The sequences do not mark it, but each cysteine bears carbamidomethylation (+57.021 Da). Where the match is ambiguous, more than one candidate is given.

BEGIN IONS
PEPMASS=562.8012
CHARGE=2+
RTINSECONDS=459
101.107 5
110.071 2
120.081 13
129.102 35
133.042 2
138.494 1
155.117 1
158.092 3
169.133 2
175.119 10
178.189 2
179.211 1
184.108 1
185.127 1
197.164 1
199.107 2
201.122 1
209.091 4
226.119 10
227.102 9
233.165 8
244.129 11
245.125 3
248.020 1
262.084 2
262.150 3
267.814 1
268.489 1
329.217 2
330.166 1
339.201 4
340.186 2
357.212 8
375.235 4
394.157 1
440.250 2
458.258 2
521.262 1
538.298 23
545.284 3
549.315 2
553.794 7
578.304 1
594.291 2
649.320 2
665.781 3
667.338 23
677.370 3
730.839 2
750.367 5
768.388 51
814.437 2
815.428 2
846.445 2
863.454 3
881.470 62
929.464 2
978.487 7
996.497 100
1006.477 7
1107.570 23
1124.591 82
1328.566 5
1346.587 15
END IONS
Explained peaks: a1 = 101.107; y1-NH3 = 158.092; y1 = 175.119; int(LS) = 201.122; b2-H2O = 226.119; b2-NH3 = 227.102; b2 = 244.129; y2-NH3 = 245.125; y2 = 262.150; a3 = 329.217; int(DLT) = 330.166; b3-H2O = 339.201; b3-NH3 = 340.186; b3 = 357.212; y3 = 375.235; int(TEY) = 394.157; b4-H2O = 440.250; b4 = 458.258; y4 = 538.298; precursor-H2O++ = 553.794; y5 = 667.338; b6 = 750.367; y6 = 768.388; b7 = 863.454; y7 = 881.470; y8-H2O = 978.487; y8 = 996.497; precursor = 1124.591
Suggested sequence: KDLTEYLSR, probability 99%
Modifications: none
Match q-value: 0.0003

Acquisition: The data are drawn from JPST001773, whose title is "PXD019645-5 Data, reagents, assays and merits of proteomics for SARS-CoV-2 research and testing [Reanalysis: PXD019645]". Peptides were generated by digestion with trypsin. These spectra were measured on Orbitrap Fusion Lumos.